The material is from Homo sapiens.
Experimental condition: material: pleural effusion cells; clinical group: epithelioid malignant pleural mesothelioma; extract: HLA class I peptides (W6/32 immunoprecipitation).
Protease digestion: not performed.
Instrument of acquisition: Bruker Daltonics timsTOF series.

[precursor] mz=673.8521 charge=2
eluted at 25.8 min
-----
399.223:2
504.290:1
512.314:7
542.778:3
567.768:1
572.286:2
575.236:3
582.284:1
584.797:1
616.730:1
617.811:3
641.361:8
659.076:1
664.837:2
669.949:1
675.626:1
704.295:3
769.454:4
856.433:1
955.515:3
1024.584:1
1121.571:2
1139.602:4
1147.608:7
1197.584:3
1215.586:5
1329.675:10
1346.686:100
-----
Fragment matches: 399.223 [b_3]; 512.314 [b_4]; 542.778 [b_9^2]; 641.361 [b_5]; 664.837 [parent-H2O^2]; 769.454 [b_6]; 955.515 [b_8]; 1197.584 [b_10-H2O]; 1215.586 [b_10]; 1346.686 [parent]
Peptide candidates: {"REIIEKADEML": 0.99}
PTMs: none | Theoretical neutral mass: 1345.6912 Da | Precursor error: -1.1 ppm | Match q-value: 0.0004 | Taxon: Homo sapiens